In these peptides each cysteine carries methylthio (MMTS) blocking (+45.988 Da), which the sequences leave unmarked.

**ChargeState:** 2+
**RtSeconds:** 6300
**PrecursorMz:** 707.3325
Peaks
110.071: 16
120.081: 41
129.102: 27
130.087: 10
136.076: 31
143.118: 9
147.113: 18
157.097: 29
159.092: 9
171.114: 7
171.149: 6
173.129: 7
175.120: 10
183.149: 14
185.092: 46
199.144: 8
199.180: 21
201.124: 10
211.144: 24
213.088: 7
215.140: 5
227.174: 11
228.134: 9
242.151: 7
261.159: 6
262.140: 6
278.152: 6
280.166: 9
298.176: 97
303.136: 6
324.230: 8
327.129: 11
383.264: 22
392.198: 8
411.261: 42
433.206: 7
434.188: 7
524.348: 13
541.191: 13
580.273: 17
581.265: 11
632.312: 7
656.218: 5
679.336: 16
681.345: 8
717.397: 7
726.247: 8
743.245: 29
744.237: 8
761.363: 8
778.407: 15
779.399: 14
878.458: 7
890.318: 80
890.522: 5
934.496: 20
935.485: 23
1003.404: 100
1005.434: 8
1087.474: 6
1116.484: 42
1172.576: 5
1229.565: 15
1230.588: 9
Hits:
1) SPLIIFSDCNMK - firm, 99%
Mods: only the fixed ones
Elemental formula: C61H100N14O18S3
Theoretical neutral mass: 1412.6502 Da
Error: +0.2 ppm
Backbone bonds with an ion: 10 of 11
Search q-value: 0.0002
Source protein: 4-trimethylaminobutyraldehyde dehydrogenase (Aldh9a1, Q9JLJ3)
Protein positions: 259-270
Order not shown by the fragments: S1-P2
Annotated peaks:
y8 1003.404
b3 298.176
y7 890.318
b2 185.092
y9 1116.484
b4 411.261
immonium F 120.081
a2 157.097
y6 743.245
y1-18 129.102
internal-PL 211.144
a4 383.264
internal-LI-28 199.180
y1 147.113
y10 1229.565
internal-PL-28 183.149
b5 524.348
y4 541.191
internal-LI 227.174
y1-17 130.087
b3-18 280.166
y3 392.198
internal-PLI 324.230
internal-IF 261.159
y2 278.152
y5 656.218

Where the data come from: Sample source (organism): Rattus norvegicus. Experimental condition: strain: BXH6 recombinant inbred; material: liver; genotype: wild type. The digest was prepared with trypsin. MS instrument: Orbitrap Exploris 480 | fragmentation: HCD.